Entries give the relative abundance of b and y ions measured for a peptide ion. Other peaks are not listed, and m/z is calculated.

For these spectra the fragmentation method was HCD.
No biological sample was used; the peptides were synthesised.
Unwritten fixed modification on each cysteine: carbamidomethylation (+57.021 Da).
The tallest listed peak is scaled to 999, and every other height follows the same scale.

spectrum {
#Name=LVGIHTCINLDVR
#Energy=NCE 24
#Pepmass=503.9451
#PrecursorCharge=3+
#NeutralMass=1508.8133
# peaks
649.338,999 (y11(2+))
698.872,280 (y12(2+))
274.187,170 (y2)
213.160,120 (b2)
564.285,90 (y9(2+))
616.341,60 (y5)
389.214,30 (y3)
502.298,30 (y4)
990.504,30 (y8)
504.768,20 (b9(2+))
729.425,20 (y6)
781.403,20 (b7)
889.456,20 (y7)
620.827,10 (y10(2+))
894.487,10 (b8)
1008.530,10 (b9)
}

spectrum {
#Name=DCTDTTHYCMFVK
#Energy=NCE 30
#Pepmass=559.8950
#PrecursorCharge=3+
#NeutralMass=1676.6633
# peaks
701.810,999 (y11(2+))
651.286,509 (y10(2+))
147.113,330 (y1)
593.773,290 (y9(2+))
847.384,250 (y6)
276.065,240 (b2)
492.725,210 (y7(2+))
543.249,160 (y8(2+))
684.321,150 (y5)
984.443,150 (y7)
246.181,130 (y2)
393.250,70 (y3)
781.825,30 (y12(2+))
}

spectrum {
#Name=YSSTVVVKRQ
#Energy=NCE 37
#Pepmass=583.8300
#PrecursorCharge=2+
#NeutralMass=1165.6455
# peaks
629.409,999 (y5)
916.557,589 (y8)
530.341,519 (y4)
728.478,519 (y6)
1003.589,400 (y9)
829.525,320 (y7)
251.103,220 (b2)
431.272,220 (y3)
303.178,110 (y2)
458.782,100 (y8(2+))
502.298,90 (y9(2+))
147.076,60 (y1)
315.208,60 (y5(2+))
364.742,60 (y6(2+))
415.266,60 (y7(2+))
439.182,20 (b4)
}

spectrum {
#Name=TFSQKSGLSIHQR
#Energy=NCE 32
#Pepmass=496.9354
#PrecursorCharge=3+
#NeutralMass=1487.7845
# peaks
620.841,999 (y11(2+))
440.236,529 (y3)
897.490,470 (y8)
513.296,390 (y9(2+))
640.353,380 (y5)
249.123,240 (b2)
220.622,200 (y3(2+))
810.458,200 (y7)
303.178,190 (y2)
553.320,180 (y4)
175.119,150 (y1)
1025.585,150 (y9)
449.249,130 (y8(2+))
694.376,130 (y12(2+))
320.680,90 (y5(2+))
277.164,60 (y4(2+))
577.325,60 (y10(2+))
753.437,50 (y6)
936.479,50 (b9)
336.155,30 (b3)
405.733,30 (y7(2+))
592.309,20 (b5)
849.446,20 (b8)
1049.563,20 (b10)
}

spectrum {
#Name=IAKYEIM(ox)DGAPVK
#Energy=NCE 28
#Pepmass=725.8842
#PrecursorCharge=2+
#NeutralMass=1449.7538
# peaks
633.824,999 (y11(2+))
669.342,602 (y12(2+))
1138.545,561 (y10)
343.234,506 (y3)
975.482,424 (y9)
471.293,274 (y5)
476.287,274 (b4)
846.439,205 (y8)
147.113,192 (y1)
733.355,178 (y7)
1108.534,164 (b10)
313.223,150 (b3)
605.329,150 (b5)
185.128,110 (b2)
586.320,96 (y6)
980.476,96 (b8)
1266.640,96 (y11)
718.413,82 (b6)
1304.656,55 (b12)
246.181,41 (y2)
414.271,41 (y4)
519.252,27 (b9(2+))
554.771,27 (b10(2+))
603.297,27 (b11(2+))
865.449,14 (b7)
}

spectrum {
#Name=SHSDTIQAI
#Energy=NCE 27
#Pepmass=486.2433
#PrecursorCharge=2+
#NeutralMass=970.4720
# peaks
769.348,999 (b7)
203.139,859 (y2)
132.102,829 (y1)
641.289,819 (b6)
528.205,739 (b5)
840.385,539 (b8)
385.177,320 (b7(2+))
321.148,230 (b6(2+))
420.696,170 (b8(2+))
225.098,140 (b2)
427.157,90 (b4)
331.198,80 (y3)
}

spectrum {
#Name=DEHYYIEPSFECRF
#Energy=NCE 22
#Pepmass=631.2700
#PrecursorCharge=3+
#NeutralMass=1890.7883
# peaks
471.711,999 (y7(2+))
950.389,370 (b7)
942.414,230 (y7)
821.346,190 (b6)
611.261,140 (y4)
708.262,130 (b5)
758.329,120 (y5)
475.698,100 (b7(2+))
482.218,80 (y3)
845.361,80 (y6)
379.668,60 (y5(2+))
166.086,50 (y1)
545.199,50 (b4)
524.225,30 (b8(2+))
536.232,30 (y8(2+))
567.741,30 (b9(2+))
382.136,20 (b3)
411.177,20 (b6(2+))
1134.474,20 (b9)
322.187,10 (y2)
}

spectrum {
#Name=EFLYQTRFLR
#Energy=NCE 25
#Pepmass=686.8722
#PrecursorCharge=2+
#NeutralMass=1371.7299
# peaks
622.351,999 (y9(2+))
175.119,579 (y1)
1198.625,320 (b9)
277.118,260 (b2)
390.202,150 (b3)
435.271,110 (y3)
548.817,80 (y8(2+))
938.473,70 (b7)
492.275,60 (y7(2+))
288.203,30 (y2)
553.266,30 (b4)
692.420,30 (y5)
1085.542,30 (b8)
543.274,20 (b8(2+))
820.479,20 (y6)
}

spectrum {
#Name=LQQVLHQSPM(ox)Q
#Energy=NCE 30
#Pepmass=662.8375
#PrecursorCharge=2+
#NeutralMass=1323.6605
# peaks
391.165,999 (y3)
242.150,719 (b2)
147.076,659 (y1)
934.510,519 (b8)
370.208,290 (b3)
1083.525,270 (y9)
955.467,210 (y8)
856.398,200 (y7)
294.112,190 (y2)
847.478,180 (b7)
743.314,160 (y6)
1178.599,160 (b10)
478.197,110 (y4)
469.277,100 (b4)
719.420,80 (b6)
589.803,70 (b10(2+))
467.759,60 (b8(2+))
516.285,50 (b9(2+))
542.266,50 (y9(2+))
582.361,50 (b5)
1031.563,30 (b9)
}

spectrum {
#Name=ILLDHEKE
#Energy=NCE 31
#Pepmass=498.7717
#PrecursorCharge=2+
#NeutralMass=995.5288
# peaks
770.368,999 (y6)
883.452,759 (y7)
227.175,509 (b2)
542.257,370 (y4)
657.284,280 (y5)
442.230,220 (y7(2+))
405.198,130 (y3)
148.060,120 (y1)
385.688,100 (y6(2+))
276.155,90 (y2)
329.146,80 (y5(2+))
}

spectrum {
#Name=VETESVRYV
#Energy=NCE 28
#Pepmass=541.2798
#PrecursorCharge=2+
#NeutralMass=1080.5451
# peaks
853.441,999 (y7)
229.118,430 (b2)
623.351,290 (y5)
752.394,210 (y6)
982.484,190 (y8)
437.251,90 (y3)
964.473,80 (b8)
536.319,60 (y4)
482.740,50 (b8(2+))
281.150,40 (y2)
330.166,40 (b3)
427.224,40 (y7(2+))
118.086,30 (y1)
801.410,30 (b7)
}

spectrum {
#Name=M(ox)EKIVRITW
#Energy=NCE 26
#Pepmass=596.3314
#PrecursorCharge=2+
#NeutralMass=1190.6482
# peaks
494.286,999 (b8(2+))
674.398,999 (y5)
787.482,999 (y6)
915.577,666 (y7)
277.085,333 (b2)
458.292,333 (y7(2+))
575.330,333 (y4)
}

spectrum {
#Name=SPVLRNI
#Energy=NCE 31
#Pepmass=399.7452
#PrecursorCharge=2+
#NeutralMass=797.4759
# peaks
614.398,999 (y5)
515.330,879 (y4)
356.229,310 (y6(2+))
402.246,240 (y3)
185.092,180 (b2)
711.451,140 (y6)
284.160,50 (b3)
132.102,40 (y1)
246.145,30 (y2)
553.346,20 (b5)
334.198,10 (b6(2+))
667.389,10 (b6)
}

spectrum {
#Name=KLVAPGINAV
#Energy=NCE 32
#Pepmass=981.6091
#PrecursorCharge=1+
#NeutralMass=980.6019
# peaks
570.325,999 (y6)
641.362,240 (y7)
412.292,150 (b4)
679.450,130 (b7)
864.530,70 (b9)
793.493,60 (b8)
303.166,50 (y3)
341.255,30 (b3)
566.366,30 (b6)
509.345,20 (b5)
416.250,10 (y4)
}